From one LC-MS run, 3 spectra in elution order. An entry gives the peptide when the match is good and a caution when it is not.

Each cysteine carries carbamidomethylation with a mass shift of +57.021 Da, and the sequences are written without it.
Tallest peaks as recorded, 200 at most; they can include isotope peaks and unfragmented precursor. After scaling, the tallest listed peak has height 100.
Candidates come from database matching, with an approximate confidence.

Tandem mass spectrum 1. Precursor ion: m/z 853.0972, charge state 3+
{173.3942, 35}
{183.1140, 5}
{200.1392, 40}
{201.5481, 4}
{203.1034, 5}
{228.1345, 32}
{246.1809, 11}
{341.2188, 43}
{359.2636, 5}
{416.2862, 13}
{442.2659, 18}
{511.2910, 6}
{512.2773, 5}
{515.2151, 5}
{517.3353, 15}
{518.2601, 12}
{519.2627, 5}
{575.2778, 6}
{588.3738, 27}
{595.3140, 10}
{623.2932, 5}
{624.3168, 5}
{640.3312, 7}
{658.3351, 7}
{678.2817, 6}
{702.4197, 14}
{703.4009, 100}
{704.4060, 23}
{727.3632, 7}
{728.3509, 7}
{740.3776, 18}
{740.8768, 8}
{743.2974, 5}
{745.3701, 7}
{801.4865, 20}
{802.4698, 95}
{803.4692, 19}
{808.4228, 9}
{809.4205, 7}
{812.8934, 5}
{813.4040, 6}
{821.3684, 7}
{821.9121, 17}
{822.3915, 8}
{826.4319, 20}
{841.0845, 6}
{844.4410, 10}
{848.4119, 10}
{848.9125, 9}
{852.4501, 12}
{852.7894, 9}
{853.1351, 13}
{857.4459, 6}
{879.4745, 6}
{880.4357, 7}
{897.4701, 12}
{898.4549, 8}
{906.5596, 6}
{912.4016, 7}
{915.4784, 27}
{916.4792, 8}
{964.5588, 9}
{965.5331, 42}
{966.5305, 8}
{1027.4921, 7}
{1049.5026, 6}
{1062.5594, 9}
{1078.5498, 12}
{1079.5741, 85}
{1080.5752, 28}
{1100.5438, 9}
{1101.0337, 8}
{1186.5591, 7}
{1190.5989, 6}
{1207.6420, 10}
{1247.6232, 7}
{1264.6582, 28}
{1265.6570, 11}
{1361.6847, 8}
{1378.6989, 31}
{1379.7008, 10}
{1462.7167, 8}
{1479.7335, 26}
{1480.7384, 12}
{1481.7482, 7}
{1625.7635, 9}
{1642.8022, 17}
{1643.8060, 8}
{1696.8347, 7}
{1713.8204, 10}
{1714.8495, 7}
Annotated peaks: 200.1392 a2, 228.1345 b2, 246.1809 y2, 341.2188 b3, 359.2636 y3, 416.2862 y4, 442.2659 b4, 511.2910 b5-H2O, 512.2773 b5-NH3, 517.3353 y5, 588.3738 y6, 595.3140 y11-H2O²⁺, 624.3168 y12-NH3²⁺, 640.3312 b6-H2O, 658.3351 b6, 703.4009 y7, 704.4060 y7 13C, 727.3632 b7-H2O, 728.3509 b7-NH3, 740.3776 y14²⁺, 740.8768 y14²⁺ 13C, 745.3701 b7, 802.4698 y8, 803.4692 y8 13C, 812.8934 y15-H2O²⁺, 821.9121 y15²⁺, 826.4319 b8-H2O, 844.4410 b8, 848.4119 y16-H2O²⁺, 848.9125 y16-H2O²⁺ 13C, 897.4701 b9-H2O, 898.4549 b9-NH3, 915.4784 b9, 916.4792 b9 13C, 965.5331 y9, 966.5305 y9 13C, 1049.5026 y20-H2O²⁺, 1062.5594 y10-NH3, 1078.5498 b10, 1079.5741 y10, 1080.5752 y10 13C, 1190.5989 y11-NH3, 1207.6420 y11, 1247.6232 y12-NH3, 1264.6582 y12, 1265.6570 y12 13C, 1361.6847 y13-NH3, 1378.6989 y13, 1379.7008 y13 13C, 1462.7167 y14-NH3, 1479.7335 y14, 1480.7384 y14 13C, 1481.7482 y14 13C2, 1625.7635 y15-NH3, 1642.8022 y15, 1643.8060 y15 13C, 1696.8347 y16-NH3, 1713.8204 y16
Suggested sequence: NLLTSESVAYTNGQNYVN[Deamidated]ATGLVK
P(correct): 0.95
Matched intensity: 79% | Order not fixed by the main ion series: N1-L2, S5-E6, V23-K24

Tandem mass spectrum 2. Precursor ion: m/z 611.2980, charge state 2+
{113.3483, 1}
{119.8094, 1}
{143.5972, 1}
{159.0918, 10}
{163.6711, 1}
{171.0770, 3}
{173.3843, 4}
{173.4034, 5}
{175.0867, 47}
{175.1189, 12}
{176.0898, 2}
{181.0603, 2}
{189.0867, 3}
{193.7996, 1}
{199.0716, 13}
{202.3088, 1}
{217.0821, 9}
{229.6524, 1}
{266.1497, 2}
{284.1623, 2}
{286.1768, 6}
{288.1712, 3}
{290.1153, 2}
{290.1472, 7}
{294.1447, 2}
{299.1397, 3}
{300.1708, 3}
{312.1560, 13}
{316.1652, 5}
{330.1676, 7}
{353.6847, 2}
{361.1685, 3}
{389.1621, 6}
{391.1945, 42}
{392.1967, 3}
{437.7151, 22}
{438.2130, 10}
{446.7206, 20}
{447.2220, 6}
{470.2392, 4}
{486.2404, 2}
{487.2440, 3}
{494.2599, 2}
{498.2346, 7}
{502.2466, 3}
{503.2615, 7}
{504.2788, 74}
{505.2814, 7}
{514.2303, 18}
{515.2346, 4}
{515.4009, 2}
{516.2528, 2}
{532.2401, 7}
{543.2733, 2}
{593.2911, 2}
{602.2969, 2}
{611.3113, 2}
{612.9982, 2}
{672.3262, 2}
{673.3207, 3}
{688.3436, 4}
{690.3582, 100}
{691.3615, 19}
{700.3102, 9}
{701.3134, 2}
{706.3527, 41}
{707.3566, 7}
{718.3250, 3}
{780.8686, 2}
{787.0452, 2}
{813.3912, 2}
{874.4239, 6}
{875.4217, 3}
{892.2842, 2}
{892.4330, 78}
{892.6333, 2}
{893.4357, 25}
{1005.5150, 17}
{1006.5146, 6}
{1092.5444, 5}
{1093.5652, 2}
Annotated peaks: 159.0918 W immonium, 175.1189 y1, 189.0867 a2, 199.0716 b2-H2O, 217.0821 b2, 288.1712 int(LW[Oxidation]-CO), 290.1472 y2, 300.1708 int(WL), 312.1560 b3-H2O, 316.1652 int(LW[Oxidation]), 330.1676 b3, 361.1685 int(W[Oxidation]W-CO), 389.1621 int(W[Oxidation]W), 391.1945 y3, 392.1967 y3 13C, 437.7151 y6-H2O²⁺, 438.2130 y6-H2O²⁺ 13C, 446.7206 y6²⁺, 447.2220 y6²⁺ 13C, 494.2599 y7-H2O²⁺, 502.2466 int(LW[Oxidation]W), 503.2615 y7²⁺, 504.2788 y4, 505.2814 y4 13C, 514.2303 b4-H2O, 515.2346 b4-H2O 13C, 532.2401 b4, 602.2969 precursor-H2O²⁺, 690.3582 y5, 691.3615 y5 13C, 700.3102 b5-H2O, 701.3134 b5-H2O 13C, 718.3250 b5, 813.3912 b6-H2O, 874.4239 y6-H2O, 875.4217 y6-H2O 13C, 892.4330 y6, 893.4357 y6 13C, 1005.5150 y7, 1006.5146 y7 13C, 1092.5444 y8
Suggested sequence: ESLW[Oxidation]WLTDR
P(correct): 0.45
Also possible: ESLWW[Oxidation]LTDR, 0.25

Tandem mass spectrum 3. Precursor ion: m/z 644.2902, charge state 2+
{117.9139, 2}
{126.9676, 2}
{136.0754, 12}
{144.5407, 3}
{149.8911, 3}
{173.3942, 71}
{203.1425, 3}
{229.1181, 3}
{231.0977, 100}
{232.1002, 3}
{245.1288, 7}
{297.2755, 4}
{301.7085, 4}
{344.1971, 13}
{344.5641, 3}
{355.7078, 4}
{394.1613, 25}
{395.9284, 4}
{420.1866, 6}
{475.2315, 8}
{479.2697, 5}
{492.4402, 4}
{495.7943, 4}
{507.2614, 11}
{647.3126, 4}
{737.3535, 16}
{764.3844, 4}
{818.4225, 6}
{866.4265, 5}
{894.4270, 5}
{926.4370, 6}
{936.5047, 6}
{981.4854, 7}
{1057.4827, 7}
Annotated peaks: 136.0754 Y immonium, 231.0977 y2, 232.1002 y2 13C, 245.1288 int(PF), 344.1971 int(PFV), 394.1613 y3, 420.1866 b4, 507.2614 int(PFVY), 737.3535 y6, 866.4265 a8, 894.4270 b8, 1057.4827 b9
Suggested sequence: FSQGMPFVYPD
P(correct): 0.75

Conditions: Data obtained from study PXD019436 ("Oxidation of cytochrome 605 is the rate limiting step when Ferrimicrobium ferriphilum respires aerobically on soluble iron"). The sample is from Ferrimicrobium acidiphilum DSM 19497. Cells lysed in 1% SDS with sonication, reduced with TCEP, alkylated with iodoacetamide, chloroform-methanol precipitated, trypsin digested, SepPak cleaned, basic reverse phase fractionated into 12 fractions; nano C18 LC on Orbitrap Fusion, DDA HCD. The protease used was trypsin. The instrument was Orbitrap Fusion, and the fragmentation method was HCD.